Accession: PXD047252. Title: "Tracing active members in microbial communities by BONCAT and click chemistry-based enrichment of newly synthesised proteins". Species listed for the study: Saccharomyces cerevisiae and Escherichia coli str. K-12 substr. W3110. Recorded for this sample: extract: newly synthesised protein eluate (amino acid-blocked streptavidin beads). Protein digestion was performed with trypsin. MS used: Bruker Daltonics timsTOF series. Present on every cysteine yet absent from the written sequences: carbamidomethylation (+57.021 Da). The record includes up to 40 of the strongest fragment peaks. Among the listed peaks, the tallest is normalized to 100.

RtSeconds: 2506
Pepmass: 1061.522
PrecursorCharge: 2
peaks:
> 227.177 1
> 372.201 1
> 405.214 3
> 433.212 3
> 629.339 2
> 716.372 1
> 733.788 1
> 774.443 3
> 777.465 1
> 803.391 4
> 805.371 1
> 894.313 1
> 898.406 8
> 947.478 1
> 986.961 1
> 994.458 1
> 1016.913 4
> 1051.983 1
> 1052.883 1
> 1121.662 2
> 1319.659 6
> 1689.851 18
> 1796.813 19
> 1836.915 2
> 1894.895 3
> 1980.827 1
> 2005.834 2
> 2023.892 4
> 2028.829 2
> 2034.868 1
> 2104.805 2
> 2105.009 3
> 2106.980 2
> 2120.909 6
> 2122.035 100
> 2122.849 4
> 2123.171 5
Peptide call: EVGFPVSSPGDFESVQTIAR (fairly high)
Formula: C94H144N24O32
Cleavages seen: 7 of 19
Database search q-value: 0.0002
Protein: 2-isopropylmalate synthase (leuA, Q8X9Z8)
Taxon: Escherichia coli
Precursor neutral mass: 2121.029 Da
Termini: one end was not made by the enzyme
Fragment ions: 774.443 -> y7, 1319.659 -> y12, 1689.851 -> y16, 1836.915 -> y17, 947.478 -> y18 2+, 433.212 -> b4, 629.339 -> b6, 716.372 -> b7, 803.391 -> b8, 405.214 -> a4